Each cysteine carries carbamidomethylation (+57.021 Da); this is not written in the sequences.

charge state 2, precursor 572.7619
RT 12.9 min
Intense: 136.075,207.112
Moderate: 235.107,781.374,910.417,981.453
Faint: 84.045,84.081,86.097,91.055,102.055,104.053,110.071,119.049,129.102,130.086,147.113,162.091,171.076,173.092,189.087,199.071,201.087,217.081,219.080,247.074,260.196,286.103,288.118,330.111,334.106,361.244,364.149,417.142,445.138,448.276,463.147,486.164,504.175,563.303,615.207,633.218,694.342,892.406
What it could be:
1. YAESMDSTIK 0.99
Modifications: none | Molecular formula: C48H77N11O19S | Calculated monoisotopic mass: 1143.5118 Da | Precursor mass error: -2.2 ppm | Share of listed intensity explained: 92% | From protein: Homoserine dehydrogenase (Cthe_1376, A3DF79) | Organism: Acetivibrio thermocellus
What each peak is: 147.113 -> y1, 260.196 -> y2, 361.244 -> y3, 448.276 -> y4, 563.303 -> y5, 694.342 -> y6, 781.374 -> y7, 910.417 -> y8, 981.453 -> y9, 235.107 -> b2, 364.149 -> b3, 129.102 -> y1-18, 130.086 -> y1-17, 892.406 -> y8-18, 207.112 -> a2, 171.076 -> internal-ST-18, 173.092 -> internal-AE-28, 189.087 -> internal-ST, 199.071 -> internal-ES-18, 201.087 -> internal-AE, 217.081 -> internal-ES, 219.080 -> internal-SM, 247.074 -> internal-MD, 288.118 -> internal-AES, 334.106 -> internal-SMD, 463.147 -> internal-ESMD, 84.045 -> imm(E-18), 84.081 -> imm(K-17), 86.097 -> imm(L/I), 102.055 -> imm(E), 104.053 -> imm(M), 136.075 -> imm(Y)

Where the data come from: Cells separated from substrate by centrifugation, bead-beating lysis, SDS-PAGE with each lane cut into 16 slices, in-gel trypsin digestion, C18 desalting; nanoLC-MS/MS on Q Exactive, 90 min gradient, data-dependent top-10, label-free quantification. Sample conditions: organism: SEM1b microbial consortium (Ruminiclostridium thermocellum, Coprothermobacter proteolyticus, Methanothermobacter thermautotrophicus and others); material: cells from culture; medium: spruce cellulose medium; time: 13 h. Peptides were produced with trypsin as the protease. The fragmentation method was HCD, and the measurements were made on Q Exactive.